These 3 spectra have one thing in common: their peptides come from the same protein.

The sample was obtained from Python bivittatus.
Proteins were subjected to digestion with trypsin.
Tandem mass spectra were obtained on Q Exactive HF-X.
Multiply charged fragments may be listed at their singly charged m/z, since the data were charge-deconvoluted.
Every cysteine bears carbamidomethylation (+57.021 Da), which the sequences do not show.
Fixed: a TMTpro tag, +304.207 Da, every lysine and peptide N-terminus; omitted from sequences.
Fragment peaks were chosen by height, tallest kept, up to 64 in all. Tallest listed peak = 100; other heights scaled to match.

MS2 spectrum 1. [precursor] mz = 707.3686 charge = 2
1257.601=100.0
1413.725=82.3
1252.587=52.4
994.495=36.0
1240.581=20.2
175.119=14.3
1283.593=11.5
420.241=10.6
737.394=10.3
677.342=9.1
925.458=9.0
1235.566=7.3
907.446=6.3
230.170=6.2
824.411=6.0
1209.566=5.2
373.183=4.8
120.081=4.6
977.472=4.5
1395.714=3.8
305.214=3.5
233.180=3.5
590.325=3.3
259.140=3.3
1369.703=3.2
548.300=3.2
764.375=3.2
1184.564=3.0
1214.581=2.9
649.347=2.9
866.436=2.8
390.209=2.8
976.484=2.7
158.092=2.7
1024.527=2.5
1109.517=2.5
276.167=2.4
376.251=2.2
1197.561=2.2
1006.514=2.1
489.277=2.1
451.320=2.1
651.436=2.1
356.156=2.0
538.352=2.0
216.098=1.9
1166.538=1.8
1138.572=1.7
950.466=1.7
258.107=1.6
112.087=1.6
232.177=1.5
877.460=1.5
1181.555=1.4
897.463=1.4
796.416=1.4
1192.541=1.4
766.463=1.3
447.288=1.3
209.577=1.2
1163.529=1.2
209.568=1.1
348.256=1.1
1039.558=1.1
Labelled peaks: 175.12 (y1) | 276.17 (y2) | 390.21 (y3) | 489.28 (y4) | 590.33 (y5) | 737.39 (y6) | 866.44 (y7) | 994.50 (y8) | 420.24 (b1) | 548.30 (b2) | 677.34 (b3) | 824.41 (b4) | 925.46 (b5) | 1024.53 (b6) | 1138.57 (b7) | 158.09 (y1-NH3) | 259.14 (y2-NH3) | 373.18 (y3-NH3) | 976.48 (y8-H2O) | 977.47 (y8-NH3) | 907.45 (b5-H2O) | 1006.51 (b6-H2O) | 649.35 (a3) | 796.42 (a4) | 897.46 (a5) | 1413.73 (precursor) | 112.09 (immonium R-NH3) | 120.08 (immonium F) | 305.21 (intact tag)
Peptide matches:
1. DQEFTVNTR: almost certain, 99%

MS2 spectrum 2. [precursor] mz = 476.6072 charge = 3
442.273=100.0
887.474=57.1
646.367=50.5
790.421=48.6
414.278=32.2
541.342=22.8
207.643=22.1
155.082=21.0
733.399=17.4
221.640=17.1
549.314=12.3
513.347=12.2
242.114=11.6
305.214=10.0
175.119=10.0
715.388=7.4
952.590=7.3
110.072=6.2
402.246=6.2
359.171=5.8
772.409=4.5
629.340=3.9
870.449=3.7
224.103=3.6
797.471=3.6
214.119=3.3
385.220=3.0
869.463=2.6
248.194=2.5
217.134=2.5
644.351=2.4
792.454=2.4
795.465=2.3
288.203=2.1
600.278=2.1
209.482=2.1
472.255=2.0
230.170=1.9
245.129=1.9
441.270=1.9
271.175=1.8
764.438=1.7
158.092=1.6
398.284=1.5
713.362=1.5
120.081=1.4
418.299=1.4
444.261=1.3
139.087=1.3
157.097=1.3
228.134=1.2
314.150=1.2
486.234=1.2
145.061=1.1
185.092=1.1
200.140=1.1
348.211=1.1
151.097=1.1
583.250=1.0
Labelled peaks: 175.12 (y1) | 288.20 (y2) | 402.25 (y3) | 549.31 (y4) | 646.37 (y5) | 733.40 (y6) | 790.42 (y7) | 887.47 (y8) | 442.27 (b1) | 221.64 (b1++) | 541.34 (b2) | 271.18 (b2++) | 348.21 (b4++) | 158.09 (y1-NH3) | 385.22 (y3-NH3) | 629.34 (y5-NH3) | 715.39 (y6-H2O) | 772.41 (y7-H2O) | 869.46 (y8-H2O) | 870.45 (y8-NH3) | 764.44 (b5-H2O) | 414.28 (a1) | 513.35 (a2) | 145.06 (internal-GS) | 155.08 (internal-PG) | 157.10 (internal-SP-CO) | 185.09 (internal-SP) | 200.14 (internal-NI-CO) | 217.13 (internal-PF-CO) | 224.10 (internal-PGS-H2O) | 228.13 (internal-NI) | 242.11 (internal-PGS) | 245.13 (internal-PF) | 359.17 (internal-PFN) | 472.26 (internal-PFNI) | 486.23 (internal-PGSPF) | 600.28 (internal-PGSPFN) | 110.07 (immonium H) | 120.08 (immonium F) | 305.21 (intact tag)
Peptide matches:
1. HVPGSPFNIR: almost certain, 99%

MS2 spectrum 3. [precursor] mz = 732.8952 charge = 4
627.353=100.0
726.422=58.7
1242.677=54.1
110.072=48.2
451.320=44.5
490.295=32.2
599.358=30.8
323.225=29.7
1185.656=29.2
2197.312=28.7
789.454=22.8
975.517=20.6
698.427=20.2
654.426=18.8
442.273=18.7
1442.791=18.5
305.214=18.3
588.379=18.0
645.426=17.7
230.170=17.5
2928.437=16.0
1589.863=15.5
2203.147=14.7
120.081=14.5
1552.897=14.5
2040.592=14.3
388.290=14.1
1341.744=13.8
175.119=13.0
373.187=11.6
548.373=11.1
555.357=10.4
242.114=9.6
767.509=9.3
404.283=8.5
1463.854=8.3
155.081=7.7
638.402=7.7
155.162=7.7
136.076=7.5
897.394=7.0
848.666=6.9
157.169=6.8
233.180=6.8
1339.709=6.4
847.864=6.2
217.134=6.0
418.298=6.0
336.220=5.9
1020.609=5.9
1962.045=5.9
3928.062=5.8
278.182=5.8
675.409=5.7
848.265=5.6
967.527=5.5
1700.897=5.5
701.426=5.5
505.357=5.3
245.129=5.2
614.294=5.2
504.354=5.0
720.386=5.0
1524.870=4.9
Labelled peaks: 451.32 (y1) | 588.38 (y2) | 675.41 (y3) | 789.45 (y5) | 975.52 (y7) | 1185.66 (y9) | 1242.68 (y10) | 1341.74 (y11) | 1442.79 (y12) | 1589.86 (y13) | 1962.05 (y16) | 2203.15 (y19) | 490.30 (b2) | 627.35 (b3) | 726.42 (b4) | 967.53 (b7) | 1339.71 (b10) | 1700.90 (y14-NH3) | 599.36 (a3) | 698.43 (a4) | 155.08 (internal-PG) | 217.13 (internal-PF-CO) | 242.11 (internal-PGS) | 245.13 (internal-PF) | 373.19 (internal-PFQ) | 614.29 (internal-PGSPFQ) | 110.07 (immonium H) | 120.08 (immonium F) | 305.21 (intact tag)
Peptide matches:
1. GQHVPGSPFQFTVGPLGEGGSHK: almost certain, 99%

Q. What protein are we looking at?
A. Filamin-C (FLNC, A0A9F5IMK9).